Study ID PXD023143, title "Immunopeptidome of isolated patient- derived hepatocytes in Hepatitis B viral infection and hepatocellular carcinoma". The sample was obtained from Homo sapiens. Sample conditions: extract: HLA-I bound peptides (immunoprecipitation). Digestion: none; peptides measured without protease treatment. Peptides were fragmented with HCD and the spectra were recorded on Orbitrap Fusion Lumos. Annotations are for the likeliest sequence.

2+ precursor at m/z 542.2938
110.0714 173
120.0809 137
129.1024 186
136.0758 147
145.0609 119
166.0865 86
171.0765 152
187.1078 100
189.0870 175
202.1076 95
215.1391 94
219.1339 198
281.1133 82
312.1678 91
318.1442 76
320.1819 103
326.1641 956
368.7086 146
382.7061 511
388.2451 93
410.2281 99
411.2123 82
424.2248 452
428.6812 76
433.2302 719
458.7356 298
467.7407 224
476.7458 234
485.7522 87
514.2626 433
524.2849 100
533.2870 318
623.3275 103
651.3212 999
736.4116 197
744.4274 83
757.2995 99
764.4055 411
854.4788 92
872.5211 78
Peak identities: 110.07 -> imm(H) | 171.08 -> internal TS-H2O | 189.09 -> internal TS | 215.14 -> internal LT | 219.13 -> y2 | 320.18 -> y3 | 326.16 -> b5^2+ | 382.71 -> b6^2+ | 424.22 -> b7-H2O^2+ | 433.23 -> b7^2+ | 467.74 -> b8-H2O^2+ | 476.75 -> b8^2+ | 514.26 -> b4 | 533.29 -> parent-H2O^2+ | 623.33 -> a5 | 651.32 -> b5 | 736.41 -> a6 | 764.41 -> b6
Candidate: RDIEHLTSL (99%)
Modified residues: none
Theoretical neutral mass: 1082.5720 Da
Mass error: +0.9 ppm
Backbone bonds with an ion: 5 of 8
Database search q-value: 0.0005
Protein: Autotaxin (ENPP2, Q13822)
Protein positions: 828-836
Organism: Homo sapiens
Stretches of unproven order: R1-E4